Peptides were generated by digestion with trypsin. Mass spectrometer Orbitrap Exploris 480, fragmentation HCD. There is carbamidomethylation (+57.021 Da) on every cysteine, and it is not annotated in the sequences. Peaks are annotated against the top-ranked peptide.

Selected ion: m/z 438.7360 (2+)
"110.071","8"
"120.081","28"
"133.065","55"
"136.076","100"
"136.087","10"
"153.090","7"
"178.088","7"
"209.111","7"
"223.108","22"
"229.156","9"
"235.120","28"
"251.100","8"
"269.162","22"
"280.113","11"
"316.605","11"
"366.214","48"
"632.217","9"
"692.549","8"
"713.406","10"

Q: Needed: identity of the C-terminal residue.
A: It is leucine or isoleucine (L/I).

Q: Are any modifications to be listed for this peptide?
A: No, nothing to report.

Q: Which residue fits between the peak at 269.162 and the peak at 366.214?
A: The spacing of 97.052 matches proline (P), whose residue mass is 97.053.

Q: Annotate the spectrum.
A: y2 +HL = 269.16, y3 +P = 366.21, y6 +SLF = 713.41, b2 +YS = 251.10, a2 = 223.11, internal PH = 235.12, imm H = 110.07, imm F = 120.08, imm Y = 136.08

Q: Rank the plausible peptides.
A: YSLFPHL (confidence 95%)

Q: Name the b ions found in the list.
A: b2.

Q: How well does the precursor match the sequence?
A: Calc. m/z 438.7343, error +3.8 ppm.

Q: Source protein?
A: Lysosomal alpha-glucosidase isoform X1 (gaa2, A0A8M3AXU8), residues 735 to 741.

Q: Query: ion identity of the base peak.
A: Peak m/z 136.076 -> imm Y: the immonium ion of tyrosine.